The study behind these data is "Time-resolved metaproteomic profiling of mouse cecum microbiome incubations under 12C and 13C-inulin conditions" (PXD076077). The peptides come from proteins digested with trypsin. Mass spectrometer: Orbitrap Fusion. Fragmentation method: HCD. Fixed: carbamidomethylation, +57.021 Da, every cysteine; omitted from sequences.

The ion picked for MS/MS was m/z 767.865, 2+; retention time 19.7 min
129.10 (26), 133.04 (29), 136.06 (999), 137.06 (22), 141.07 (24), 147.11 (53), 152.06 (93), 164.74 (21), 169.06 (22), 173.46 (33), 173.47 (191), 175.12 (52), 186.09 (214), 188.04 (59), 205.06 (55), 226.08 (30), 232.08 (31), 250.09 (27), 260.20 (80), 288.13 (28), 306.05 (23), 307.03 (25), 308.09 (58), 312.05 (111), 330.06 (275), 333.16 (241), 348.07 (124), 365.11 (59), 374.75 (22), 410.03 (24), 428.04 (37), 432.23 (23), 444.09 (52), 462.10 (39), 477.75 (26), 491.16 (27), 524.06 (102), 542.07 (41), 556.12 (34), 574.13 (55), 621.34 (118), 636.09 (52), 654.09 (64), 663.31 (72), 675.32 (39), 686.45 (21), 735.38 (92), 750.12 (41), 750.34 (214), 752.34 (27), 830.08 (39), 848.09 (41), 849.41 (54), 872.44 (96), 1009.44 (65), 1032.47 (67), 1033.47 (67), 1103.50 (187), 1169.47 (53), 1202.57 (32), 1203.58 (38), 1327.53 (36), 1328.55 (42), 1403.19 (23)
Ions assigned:
imm C(cam): 133.04
b2-NH3: 169.06
y1: 175.12
b2: 186.09
b3: 333.16
b4: 432.23
y5: 621.34
y11++: 675.32
y6: 735.38
y7: 872.44
y8: 1032.47
y8 M+1: 1033.47
y9: 1103.50
y10: 1202.57
y10 M+1: 1203.58
Candidate: ANFVACHNPSYVR (firm)
Calculated monoisotopic mass: 1533.7147 Da
Intensity explained: 26%
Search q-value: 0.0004